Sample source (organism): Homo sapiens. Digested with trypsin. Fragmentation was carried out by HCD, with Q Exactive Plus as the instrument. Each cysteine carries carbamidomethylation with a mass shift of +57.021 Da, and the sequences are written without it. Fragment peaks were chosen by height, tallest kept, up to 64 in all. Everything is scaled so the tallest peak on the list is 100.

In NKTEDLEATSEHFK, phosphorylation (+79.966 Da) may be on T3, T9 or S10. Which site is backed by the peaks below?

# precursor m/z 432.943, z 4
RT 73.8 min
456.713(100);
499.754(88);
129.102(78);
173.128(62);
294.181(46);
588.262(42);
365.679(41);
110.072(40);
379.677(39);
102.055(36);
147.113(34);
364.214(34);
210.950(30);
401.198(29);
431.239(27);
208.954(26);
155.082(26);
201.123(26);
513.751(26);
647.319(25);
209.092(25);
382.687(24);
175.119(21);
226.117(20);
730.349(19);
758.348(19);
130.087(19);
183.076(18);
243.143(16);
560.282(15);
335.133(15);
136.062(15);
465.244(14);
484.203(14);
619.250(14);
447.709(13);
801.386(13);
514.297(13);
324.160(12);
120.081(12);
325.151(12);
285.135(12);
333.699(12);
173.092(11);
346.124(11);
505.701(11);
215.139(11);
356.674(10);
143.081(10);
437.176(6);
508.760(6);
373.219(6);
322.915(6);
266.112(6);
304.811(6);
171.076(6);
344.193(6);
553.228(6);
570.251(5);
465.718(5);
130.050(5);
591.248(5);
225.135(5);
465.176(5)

The position is T9, as in NKTEDLEAT(ph)SEHFK. The evidence from y5²⁺ at 324.160 and y5 at 647.319 fits T9 and not S10. T9, not T3, is consistent with b3 at 344.193 and b5 at 588.262.

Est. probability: 95%
Matched peaks: imm(E) 102.055, imm(H) 110.072, imm(F) 120.081, y1-H2O 129.102, y1-NH3 130.087, y1 147.113, b2-H2O 225.135, b2-NH3 226.117, b2 243.143, y2 294.181, y5²⁺ 324.160, b3 344.193, int TED 346.124, y6-H3PO4²⁺ 365.679, y7-H3PO4²⁺ 401.198, y3 431.239, y8-H3PO4²⁺ 465.718, y8-H2O²⁺ 505.701, y4 560.282, b5-H2O 570.251, b5 588.262, y5 647.319, y6-H3PO4 730.349, y7-H3PO4 801.386